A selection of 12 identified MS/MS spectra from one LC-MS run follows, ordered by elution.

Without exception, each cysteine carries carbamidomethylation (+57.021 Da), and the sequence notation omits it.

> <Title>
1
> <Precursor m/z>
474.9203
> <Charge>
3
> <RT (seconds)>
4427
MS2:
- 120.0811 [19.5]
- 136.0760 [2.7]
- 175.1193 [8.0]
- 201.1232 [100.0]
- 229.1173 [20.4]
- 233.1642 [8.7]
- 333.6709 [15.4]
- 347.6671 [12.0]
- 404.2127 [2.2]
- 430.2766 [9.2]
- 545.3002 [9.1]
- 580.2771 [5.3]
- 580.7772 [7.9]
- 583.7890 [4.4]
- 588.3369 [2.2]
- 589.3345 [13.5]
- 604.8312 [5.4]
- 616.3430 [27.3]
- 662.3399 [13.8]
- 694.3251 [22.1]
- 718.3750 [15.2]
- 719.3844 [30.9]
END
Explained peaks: 175.12 [y_1]; 430.28 [y_4]; 545.30 [y_5]; 616.34 [y_6]; 604.83 [y_11++]; 662.34 [y_12++]; 694.33 [b_6]; 347.67 [b_6++]; 404.21 [b_7++]
Leading candidate: VDGREHIADALAR
How sure: 99%
Chemical formula: C59H99N21O20
Calculated monoisotopic mass: 1421.7375 Da
Error: +1.1 ppm
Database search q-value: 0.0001
Taxon: Pseudomonas putida

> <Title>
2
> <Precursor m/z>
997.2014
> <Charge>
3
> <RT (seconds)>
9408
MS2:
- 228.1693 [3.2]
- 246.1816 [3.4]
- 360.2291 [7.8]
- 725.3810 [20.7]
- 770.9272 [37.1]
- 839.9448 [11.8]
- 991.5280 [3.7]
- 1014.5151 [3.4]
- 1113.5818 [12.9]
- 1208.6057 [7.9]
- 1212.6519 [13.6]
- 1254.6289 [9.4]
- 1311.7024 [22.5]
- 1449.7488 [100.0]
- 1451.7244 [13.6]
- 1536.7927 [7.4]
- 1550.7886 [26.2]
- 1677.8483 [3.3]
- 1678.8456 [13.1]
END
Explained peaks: 246.18 [y_2]; 1449.75 [y_13]; 725.38 [y_13++]; 1550.79 [y_14]; 839.94 [y_15++]; 1014.52 [b_10]; 1113.58 [b_11]; 1212.65 [b_12]; 1311.70 [b_13]; 770.93 [b_15++]; 991.53 [b_20++]; 228.17 [y_2-H2O]
Leading candidate: AIIGKEEGDTVVVKTPSGTVEYEIVEVK
How sure: 90%
Chemical formula: C133H221N31O46
Calculated monoisotopic mass: 2988.5907 Da
Error: -2.8 ppm
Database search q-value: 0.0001
Taxon: Pseudomonas putida

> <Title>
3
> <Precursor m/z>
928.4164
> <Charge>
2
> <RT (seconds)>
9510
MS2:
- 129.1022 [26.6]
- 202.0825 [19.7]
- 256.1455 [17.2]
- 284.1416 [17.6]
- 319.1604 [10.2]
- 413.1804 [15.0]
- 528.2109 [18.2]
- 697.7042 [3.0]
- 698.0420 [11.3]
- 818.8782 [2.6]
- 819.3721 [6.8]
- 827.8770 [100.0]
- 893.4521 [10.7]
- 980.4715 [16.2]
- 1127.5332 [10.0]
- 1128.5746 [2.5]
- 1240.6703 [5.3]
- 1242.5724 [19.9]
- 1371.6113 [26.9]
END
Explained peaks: 319.16 [y_3]; 893.45 [y_8]; 980.47 [y_9]; 1127.53 [y_10]; 1242.57 [y_11]; 1371.61 [y_12]; 827.88 [y_14++]; 202.08 [b_2]; 129.10 [y_1-H2O]; 818.88 [y_14-H2O++]; 819.37 [y_14-NH3++]; 413.18 [int(PWE)]; 528.21 [int(PWED)]
Leading candidate: SNPWEDFSGQFNKGDK
How sure: 90%
Chemical formula: C82H114N22O28
Calculated monoisotopic mass: 1854.8173 Da
Error: +0.5 ppm
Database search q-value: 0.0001
Taxon: Pseudomonas putida

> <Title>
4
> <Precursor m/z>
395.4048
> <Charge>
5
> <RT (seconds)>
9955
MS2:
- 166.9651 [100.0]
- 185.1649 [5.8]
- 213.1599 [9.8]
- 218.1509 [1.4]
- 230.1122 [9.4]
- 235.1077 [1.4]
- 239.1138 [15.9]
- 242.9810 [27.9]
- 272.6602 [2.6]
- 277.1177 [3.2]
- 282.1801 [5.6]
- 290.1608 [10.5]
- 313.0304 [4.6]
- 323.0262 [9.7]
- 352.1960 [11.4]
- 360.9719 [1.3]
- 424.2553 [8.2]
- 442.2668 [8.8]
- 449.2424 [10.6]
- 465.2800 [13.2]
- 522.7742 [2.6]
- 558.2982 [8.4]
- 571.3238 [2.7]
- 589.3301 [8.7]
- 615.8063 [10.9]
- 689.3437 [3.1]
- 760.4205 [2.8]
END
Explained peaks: 218.15 [y_2]; 760.42 [y_7]; 449.24 [y_8++]; 522.77 [y_9++]; 558.30 [y_10++]; 615.81 [y_11++]; 689.34 [y_12++]; 239.11 [b_2]; 352.20 [b_3]; 465.28 [b_4]
Leading candidate: HTLLMFDAFHDVAEKAK
How sure: 99%
Chemical formula: C90H137N23O25S
Calculated monoisotopic mass: 1971.9877 Da
Error: -0.0 ppm
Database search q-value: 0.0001
Taxon: Pseudomonas putida

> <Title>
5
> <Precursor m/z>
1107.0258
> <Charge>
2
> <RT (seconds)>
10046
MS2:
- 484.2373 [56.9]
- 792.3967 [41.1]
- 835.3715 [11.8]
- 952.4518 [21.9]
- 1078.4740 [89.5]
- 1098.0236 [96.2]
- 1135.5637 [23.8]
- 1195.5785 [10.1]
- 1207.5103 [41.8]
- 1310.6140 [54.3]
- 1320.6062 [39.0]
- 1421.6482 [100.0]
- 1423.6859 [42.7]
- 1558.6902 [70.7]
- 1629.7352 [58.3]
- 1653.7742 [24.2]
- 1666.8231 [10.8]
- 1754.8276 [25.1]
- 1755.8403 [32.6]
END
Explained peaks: 835.37 [y_6]; 1078.47 [y_8]; 1207.51 [y_9]; 1320.61 [y_10]; 1421.65 [y_11]; 1558.69 [y_12]; 1629.74 [y_13]; 792.40 [b_8]; 1135.56 [b_11]; 1098.02 [precursor-H2O++]
Leading candidate: LGGNLEAHTLEGWGYNYYR
How sure: 90%
Chemical formula: C101H141N27O30
Calculated monoisotopic mass: 2212.0338 Da
Error: +1.5 ppm
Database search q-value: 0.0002
Taxon: Pseudomonas putida

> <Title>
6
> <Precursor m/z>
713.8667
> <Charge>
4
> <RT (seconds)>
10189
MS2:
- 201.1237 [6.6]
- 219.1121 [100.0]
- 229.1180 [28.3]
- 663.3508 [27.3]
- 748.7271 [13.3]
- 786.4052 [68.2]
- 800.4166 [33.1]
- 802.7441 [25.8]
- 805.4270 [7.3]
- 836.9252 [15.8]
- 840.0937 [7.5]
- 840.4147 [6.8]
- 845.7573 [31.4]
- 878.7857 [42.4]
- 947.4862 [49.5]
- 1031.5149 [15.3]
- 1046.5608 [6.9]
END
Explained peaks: 663.35 [y_5]; 800.42 [y_6]; 947.49 [y_7]; 1046.56 [y_8]; 786.41 [y_13++]; 836.93 [y_14++]; 802.74 [y_20+++]; 845.76 [y_21+++]; 878.79 [y_22+++]; 219.11 [b_2]; 201.12 [int(VE-CO)]; 229.12 [int(VE)]
Leading candidate: AFVEYLNTNKTPVNSQVFHFNVQR
How sure: 90%
Chemical formula: C130H194N36O37
Calculated monoisotopic mass: 2851.4406 Da
Error: -1.0 ppm
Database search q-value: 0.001
Taxon: Pseudomonas putida

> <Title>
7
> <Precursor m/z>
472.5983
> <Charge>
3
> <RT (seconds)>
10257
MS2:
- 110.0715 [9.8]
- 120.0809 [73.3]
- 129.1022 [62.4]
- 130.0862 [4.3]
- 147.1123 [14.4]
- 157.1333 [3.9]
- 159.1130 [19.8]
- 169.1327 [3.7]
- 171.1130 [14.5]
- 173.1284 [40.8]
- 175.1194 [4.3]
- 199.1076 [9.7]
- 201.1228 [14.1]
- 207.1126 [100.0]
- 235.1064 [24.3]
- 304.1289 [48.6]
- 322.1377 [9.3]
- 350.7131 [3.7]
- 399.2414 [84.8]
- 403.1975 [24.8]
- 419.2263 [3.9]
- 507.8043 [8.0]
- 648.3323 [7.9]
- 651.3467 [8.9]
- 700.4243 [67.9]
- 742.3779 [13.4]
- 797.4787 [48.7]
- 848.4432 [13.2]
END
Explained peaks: 147.11 [y_1]; 700.42 [y_6]; 350.71 [y_6++]; 797.48 [y_7]; 399.24 [y_7++]; 235.11 [b_2]; 322.14 [b_3]; 129.10 [y_1-H2O]; 130.09 [y_1-NH3]; 304.13 [b_3-H2O]; 403.20 [b_4-H2O]; 207.11 [a_2]; 171.11 [int(PT-CO)]; 199.11 [int(PT)]; 120.08 [F immonium]
Leading candidate: SFSVPTPPLETLK
How sure: 90%
Chemical formula: C66H106N14O20
Calculated monoisotopic mass: 1414.7708 Da
Error: +1.6 ppm
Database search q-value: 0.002
Taxon: Pseudomonas putida

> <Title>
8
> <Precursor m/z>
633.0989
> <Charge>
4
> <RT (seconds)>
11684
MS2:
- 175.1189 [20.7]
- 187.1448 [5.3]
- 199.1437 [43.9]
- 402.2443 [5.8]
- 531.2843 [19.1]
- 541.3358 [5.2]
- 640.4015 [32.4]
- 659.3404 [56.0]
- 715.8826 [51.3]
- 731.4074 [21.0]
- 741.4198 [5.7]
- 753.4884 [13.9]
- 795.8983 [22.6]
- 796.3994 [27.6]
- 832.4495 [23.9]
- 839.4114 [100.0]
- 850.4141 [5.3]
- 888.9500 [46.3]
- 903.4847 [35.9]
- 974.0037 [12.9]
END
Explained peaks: 175.12 [y_1]; 402.24 [y_3]; 531.28 [y_4]; 731.41 [y_6]; 832.45 [y_7]; 903.48 [y_8]; 659.34 [y_12++]; 715.88 [y_13++]; 795.90 [y_14++]; 839.41 [y_15++]; 888.95 [y_16++]; 974.00 [y_18++]; 199.14 [b_2]; 640.40 [b_7]; 753.49 [b_8]; 796.40 [y_14++ isotope]
Leading candidate: VVITGLGIVSCLGNDKATVTENLR
How sure: 99%
Chemical formula: C108H189N31O36S
Calculated monoisotopic mass: 2528.3632 Da
Error: +1.3 ppm
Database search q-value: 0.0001
Taxon: Pseudomonas putida

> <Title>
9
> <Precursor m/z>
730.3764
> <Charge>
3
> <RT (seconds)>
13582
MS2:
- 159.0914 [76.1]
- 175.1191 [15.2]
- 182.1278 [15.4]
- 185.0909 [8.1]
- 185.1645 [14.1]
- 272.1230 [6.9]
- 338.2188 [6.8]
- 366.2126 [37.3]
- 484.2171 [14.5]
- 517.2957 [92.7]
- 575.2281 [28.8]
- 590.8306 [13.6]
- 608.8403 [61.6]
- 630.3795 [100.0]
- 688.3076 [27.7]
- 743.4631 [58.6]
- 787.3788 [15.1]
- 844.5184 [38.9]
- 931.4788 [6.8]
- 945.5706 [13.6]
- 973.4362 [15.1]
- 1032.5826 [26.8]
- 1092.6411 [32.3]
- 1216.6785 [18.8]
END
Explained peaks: 517.30 [y_5]; 630.38 [y_6]; 743.46 [y_7]; 844.52 [y_8]; 945.57 [y_9]; 1032.58 [y_10]; 1216.68 [y_12]; 608.84 [y_12++]; 575.23 [b_4]; 688.31 [b_5]; 787.38 [b_6]; 973.44 [b_8]; 185.09 [int(PS)]; 272.12 [int(PSS)]; 159.09 [W immonium]
Leading candidate: LDWCIVGEPSSTTLLGDVVK
How sure: 99%
Chemical formula: C97H157N23O32S
Calculated monoisotopic mass: 2188.1086 Da
Error: -0.5 ppm
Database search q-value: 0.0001
Taxon: Pseudomonas putida

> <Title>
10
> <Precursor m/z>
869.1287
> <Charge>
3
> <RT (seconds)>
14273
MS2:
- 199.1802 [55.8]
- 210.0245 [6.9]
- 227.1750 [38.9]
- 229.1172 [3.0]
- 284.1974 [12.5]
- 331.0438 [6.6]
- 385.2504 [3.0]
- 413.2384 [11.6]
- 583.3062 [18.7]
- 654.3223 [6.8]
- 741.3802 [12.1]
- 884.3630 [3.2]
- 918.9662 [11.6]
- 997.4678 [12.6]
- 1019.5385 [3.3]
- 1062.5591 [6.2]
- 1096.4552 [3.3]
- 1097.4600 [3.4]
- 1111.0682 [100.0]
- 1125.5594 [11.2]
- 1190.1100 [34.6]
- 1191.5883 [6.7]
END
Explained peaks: 654.32 [y_6]; 884.36 [y_8]; 997.47 [y_9]; 1125.56 [y_10]; 918.97 [y_17++]; 1062.56 [y_20++]; 1111.07 [y_21++]; 1190.11 [y_23++]; 227.18 [b_2]; 284.20 [b_3]; 385.25 [b_4]; 199.18 [a_2]; 229.12 [int(DL)]
Leading candidate: LLGTPSSLALEDLAVKLDDSTFSGR
How sure: 90%
Chemical formula: C114H189N29O40
Calculated monoisotopic mass: 2604.3647 Da
Error: -0.2 ppm
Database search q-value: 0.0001
Taxon: Pseudomonas putida

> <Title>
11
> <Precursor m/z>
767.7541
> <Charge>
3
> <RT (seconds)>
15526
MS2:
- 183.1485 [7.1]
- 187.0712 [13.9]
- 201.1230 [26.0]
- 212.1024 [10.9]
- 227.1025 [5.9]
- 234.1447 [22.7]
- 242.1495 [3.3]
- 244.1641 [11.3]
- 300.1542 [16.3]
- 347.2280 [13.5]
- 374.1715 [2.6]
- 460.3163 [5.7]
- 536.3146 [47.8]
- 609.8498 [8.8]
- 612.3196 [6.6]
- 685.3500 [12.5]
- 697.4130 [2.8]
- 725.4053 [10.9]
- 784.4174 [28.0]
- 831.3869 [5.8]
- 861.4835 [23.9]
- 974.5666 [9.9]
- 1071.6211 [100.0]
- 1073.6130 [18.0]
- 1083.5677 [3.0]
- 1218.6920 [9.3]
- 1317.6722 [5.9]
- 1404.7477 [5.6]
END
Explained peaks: 234.14 [y_2]; 347.23 [y_3]; 460.32 [y_4]; 861.48 [y_7]; 974.57 [y_8]; 1071.62 [y_9]; 536.31 [y_9++]; 1218.69 [y_10]; 609.85 [y_10++]; 1404.75 [y_12]; 242.15 [b_2]; 685.35 [b_6]; 784.42 [b_7]; 1083.57 [b_10]; 187.07 [int(GE)]; 201.12 [int(SL)]; 300.15 [int(LGE)]; 374.17 [int(EFP)]; 612.32 [int(PLCQL)]; 725.41 [int(PLCQLL)]
Leading candidate: LQQDSLVLGEFPLCQLLLSK
How sure: 99%
Chemical formula: C104H173N25O31S
Calculated monoisotopic mass: 2300.2450 Da
Error: -2.0 ppm
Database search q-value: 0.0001
Taxon: Pseudomonas putida

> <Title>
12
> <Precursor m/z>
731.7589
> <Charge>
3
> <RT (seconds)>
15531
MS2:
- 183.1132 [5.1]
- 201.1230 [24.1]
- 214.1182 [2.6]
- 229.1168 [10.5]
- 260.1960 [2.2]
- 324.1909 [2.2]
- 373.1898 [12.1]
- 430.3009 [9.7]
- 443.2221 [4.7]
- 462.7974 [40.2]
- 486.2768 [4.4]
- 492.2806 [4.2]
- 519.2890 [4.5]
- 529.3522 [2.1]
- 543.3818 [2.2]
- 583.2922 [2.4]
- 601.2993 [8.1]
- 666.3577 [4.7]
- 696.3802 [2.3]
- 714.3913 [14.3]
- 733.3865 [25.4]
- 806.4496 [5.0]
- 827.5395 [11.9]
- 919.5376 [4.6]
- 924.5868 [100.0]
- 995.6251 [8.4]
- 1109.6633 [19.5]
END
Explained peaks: 260.20 [y_2]; 430.30 [y_4]; 543.38 [y_5]; 827.54 [y_8]; 924.59 [y_9]; 462.80 [y_9++]; 995.63 [y_10]; 1109.66 [y_11]; 229.12 [b_2]; 601.30 [b_5]; 714.39 [b_6]; 324.19 [b_3-H2O]; 583.29 [b_5-H2O]; 696.38 [b_6-H2O]; 201.12 [a_2]; 214.12 [int(VN)]; 373.19 [int(VLC)]
Leading candidate: EVLCVLIGTVNAPGNLLGLLK
How sure: 99%
Chemical formula: C99H173N25O28S
Calculated monoisotopic mass: 2192.2603 Da
Error: -2.5 ppm
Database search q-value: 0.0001
Taxon: Pseudomonas putida

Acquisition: The origin of the sample is Pseudomonas putida KT2440. Experimental condition: strain: PaW85 (KT2440 isogenic); material: whole cells; genotype: truA deletion; medium: M9 glucose + casamino acids; time: mid-log phase. The digestion used trypsin. Tandem mass spectra were obtained on LTQ Orbitrap XL.